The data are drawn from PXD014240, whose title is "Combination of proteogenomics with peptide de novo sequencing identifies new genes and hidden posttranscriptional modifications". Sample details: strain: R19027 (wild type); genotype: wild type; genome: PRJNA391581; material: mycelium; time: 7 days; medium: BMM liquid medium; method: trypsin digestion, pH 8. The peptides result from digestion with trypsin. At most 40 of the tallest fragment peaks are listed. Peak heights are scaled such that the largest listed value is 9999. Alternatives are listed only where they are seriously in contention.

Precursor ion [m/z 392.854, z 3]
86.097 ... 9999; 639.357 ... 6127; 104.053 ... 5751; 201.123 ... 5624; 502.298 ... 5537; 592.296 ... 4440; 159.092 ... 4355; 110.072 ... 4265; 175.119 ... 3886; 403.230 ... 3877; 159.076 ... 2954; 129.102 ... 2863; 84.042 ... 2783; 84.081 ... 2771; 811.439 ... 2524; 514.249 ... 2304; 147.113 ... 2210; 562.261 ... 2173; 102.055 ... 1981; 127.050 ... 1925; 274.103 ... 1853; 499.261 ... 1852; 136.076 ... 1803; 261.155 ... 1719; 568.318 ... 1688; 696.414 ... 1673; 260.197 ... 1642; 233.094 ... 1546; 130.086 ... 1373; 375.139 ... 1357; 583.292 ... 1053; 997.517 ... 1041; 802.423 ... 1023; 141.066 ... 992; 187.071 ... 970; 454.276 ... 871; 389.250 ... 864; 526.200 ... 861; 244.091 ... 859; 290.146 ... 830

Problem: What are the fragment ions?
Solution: 86.097 -> imm L/I | 102.055 -> imm E | 104.053 -> imm M | 110.072 -> imm H | 136.076 -> imm Y | 175.119 -> y1 | 233.094 -> a2 | 244.091 -> int(EN) | 290.146 -> y2 | 403.230 -> y3 | 502.298 -> y4 | 514.249 -> y8-H2O^2 | 639.357 -> y5 | 802.423 -> y6

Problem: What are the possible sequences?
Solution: MENYHVLDR - 99%
Likely also present: TGDIGEWDKNGHLK/4 at m/z 393.20, with 147.113 -> y1 | 159.076 -> b2 | 260.197 -> y2 | 274.103 -> b3 | 454.276 -> y4 | 568.318 -> y5 | 696.414 -> y6 | 811.439 -> y7 | 997.517 -> y8